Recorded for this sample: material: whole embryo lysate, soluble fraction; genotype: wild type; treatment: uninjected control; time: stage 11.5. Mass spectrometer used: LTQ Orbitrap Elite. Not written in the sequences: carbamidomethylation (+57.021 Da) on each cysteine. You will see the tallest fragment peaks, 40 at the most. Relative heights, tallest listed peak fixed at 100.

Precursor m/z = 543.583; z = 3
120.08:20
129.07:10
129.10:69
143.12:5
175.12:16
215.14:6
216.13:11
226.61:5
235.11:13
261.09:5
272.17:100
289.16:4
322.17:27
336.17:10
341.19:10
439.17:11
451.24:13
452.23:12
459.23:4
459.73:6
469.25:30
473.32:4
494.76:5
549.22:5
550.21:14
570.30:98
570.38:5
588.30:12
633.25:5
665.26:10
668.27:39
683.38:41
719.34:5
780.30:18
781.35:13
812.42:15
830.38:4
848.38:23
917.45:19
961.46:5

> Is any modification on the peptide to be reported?
Reportable modification: yes; phosphorylation on S11.

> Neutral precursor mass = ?
The m/z less the proton mass (1.00728), all multiplied by 3, is 1627.727 Da.

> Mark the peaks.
[(175.12, "y1"), (272.17, "y2"), (439.17, "y3"), (668.27, "y5"), (781.35, "y6"), (216.13, "b2"), (588.30, "b5"), (719.34, "b6"), (848.38, "b7"), (961.46, "b8"), (341.19, "y3-98"), (469.25, "y4-98"), (549.22, "y4-18"), (550.21, "y4-17"), (683.38, "y6-98"), (812.42, "y7-98"), (830.38, "b7-18"), (215.14, "int LT"), (261.09, "int EM")]

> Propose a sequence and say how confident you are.
* SKKDEMELTQS[Phospho]PR (99%)

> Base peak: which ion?
m/z 272.17 represents y2, namely the last 2 residues (PR), charge 1+.